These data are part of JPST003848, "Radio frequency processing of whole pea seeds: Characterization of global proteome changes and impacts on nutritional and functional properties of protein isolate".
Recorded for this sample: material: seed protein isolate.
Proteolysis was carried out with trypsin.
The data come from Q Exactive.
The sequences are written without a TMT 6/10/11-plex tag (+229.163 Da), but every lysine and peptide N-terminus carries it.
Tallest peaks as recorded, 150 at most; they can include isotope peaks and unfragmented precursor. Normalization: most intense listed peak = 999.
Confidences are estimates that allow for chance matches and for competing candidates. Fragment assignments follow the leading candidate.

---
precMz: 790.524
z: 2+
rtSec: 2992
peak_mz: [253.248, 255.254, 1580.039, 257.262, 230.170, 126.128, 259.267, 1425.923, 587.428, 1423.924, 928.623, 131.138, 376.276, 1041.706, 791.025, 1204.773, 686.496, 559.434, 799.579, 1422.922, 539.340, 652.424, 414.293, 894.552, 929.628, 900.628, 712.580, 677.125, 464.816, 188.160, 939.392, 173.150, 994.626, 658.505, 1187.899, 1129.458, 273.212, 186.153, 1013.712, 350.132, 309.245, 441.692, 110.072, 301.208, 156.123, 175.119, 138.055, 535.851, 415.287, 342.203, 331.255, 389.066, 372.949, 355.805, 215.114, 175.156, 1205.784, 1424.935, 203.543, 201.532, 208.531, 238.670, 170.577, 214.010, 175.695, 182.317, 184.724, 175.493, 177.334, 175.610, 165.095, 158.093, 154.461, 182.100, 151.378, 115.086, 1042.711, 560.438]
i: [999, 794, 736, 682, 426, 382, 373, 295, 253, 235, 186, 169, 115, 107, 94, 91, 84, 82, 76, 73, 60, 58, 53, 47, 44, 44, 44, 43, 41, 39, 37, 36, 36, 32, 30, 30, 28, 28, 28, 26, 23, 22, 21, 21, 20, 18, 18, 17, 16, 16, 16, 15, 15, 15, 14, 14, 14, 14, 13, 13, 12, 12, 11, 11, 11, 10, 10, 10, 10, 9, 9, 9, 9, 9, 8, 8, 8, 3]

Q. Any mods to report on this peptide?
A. No reportable modification.

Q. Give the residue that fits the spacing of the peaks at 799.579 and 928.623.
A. The peaks are 129.044 apart, matching glutamate (E) with residue mass 129.043.

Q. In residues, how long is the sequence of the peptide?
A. The peptide is 7 residues long.

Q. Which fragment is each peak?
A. y1 +K 376.276, y2 +Y 539.340, y3 +L 652.424, y5 +LE 894.552, b1 +K 587.428, b2 +V 686.496, b3 +L 799.579, b4 +E 928.623, b4^2+ 464.816, b5 +L 1041.706, b6 +Y 1204.773, a1 559.434, a2 658.505, a4 900.628, a5 1013.712, p 1580.039, whole tag 230.170, reporter ion 126.128, reporter ion 131.138, a1 isotope 560.438, b4 isotope 929.628, b5 isotope 1042.711, b6 isotope 1205.784

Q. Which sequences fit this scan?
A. KVLELYK
Estimated confidence: near certain, 99%
Other contenders: nothing close

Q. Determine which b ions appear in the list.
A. b1, b2, b3, b4, b5 and b6.